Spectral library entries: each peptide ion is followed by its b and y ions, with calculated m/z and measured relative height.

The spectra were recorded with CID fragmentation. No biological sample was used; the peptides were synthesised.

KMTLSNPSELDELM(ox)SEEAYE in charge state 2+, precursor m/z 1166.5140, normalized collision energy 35
382.161 2 y3
474.274 4 b4
511.203 5 y4
561.307 9 b5
640.246 16 y5
675.349 28 b6
727.278 14 y6
772.402 3 b7
803.379 2 b14^2
846.895 3 b15^2
859.434 14 b8
874.313 15 y7
911.416 7 b16^2
975.937 26 b17^2
987.398 22 y8
988.477 58 b9
1011.456 47 b18^2
1092.987 100 b19^2
1101.561 60 b10
1116.440 12 y9
1216.588 38 b11
1231.467 8 y10
1344.551 24 y11
1345.630 47 b12
1458.714 47 b13
1473.594 4 y12
1560.626 3 y13
1605.750 42 b14
1657.679 64 y14
1692.782 10 b15
1771.721 8 y15
1821.824 25 b16
1858.754 10 y16
1950.867 7 b17
1971.838 4 y17

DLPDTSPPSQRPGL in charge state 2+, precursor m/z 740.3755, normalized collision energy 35
286.176 2 y3
426.240 2 y8^2
442.277 4 y4
542.246 3 b5
570.336 2 y5
626.320 100 y12^2
629.278 11 b6
682.862 1 y13^2
754.421 3 y7
851.473 51 y8
938.505 9 y9
1038.474 3 b10
1039.553 4 y10
1194.575 4 b11
1251.633 1 y12

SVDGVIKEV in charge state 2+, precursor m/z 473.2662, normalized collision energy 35
187.108 28 b2
247.129 11 y2
302.135 12 b3
359.156 4 b4
375.224 28 y3
380.216 3 y7^2
414.727 21 b8^2
429.750 7 y8^2
458.225 19 b5
488.308 56 y4
571.309 19 b6
587.376 6 y5
644.398 18 y6
699.404 20 b7
759.425 100 y7
828.446 45 b8

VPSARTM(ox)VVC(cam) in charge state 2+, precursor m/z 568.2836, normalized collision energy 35
179.048 25 y1
197.128 6 b2
256.153 3 b5^2
278.117 22 y2
284.160 1 b3
377.185 8 y3
380.195 13 b7^2
391.188 1 y6^2
426.707 10 y7^2
429.729 51 b8^2
470.223 12 y8^2
479.263 55 b9^2
511.299 26 b5
518.749 99 y9^2
524.221 23 y4
612.346 4 b6
625.268 3 y5
759.382 17 b7
781.370 5 y6
852.407 12 y7
858.450 55 b8
939.439 23 y8
957.519 100 b9
1036.491 5 y9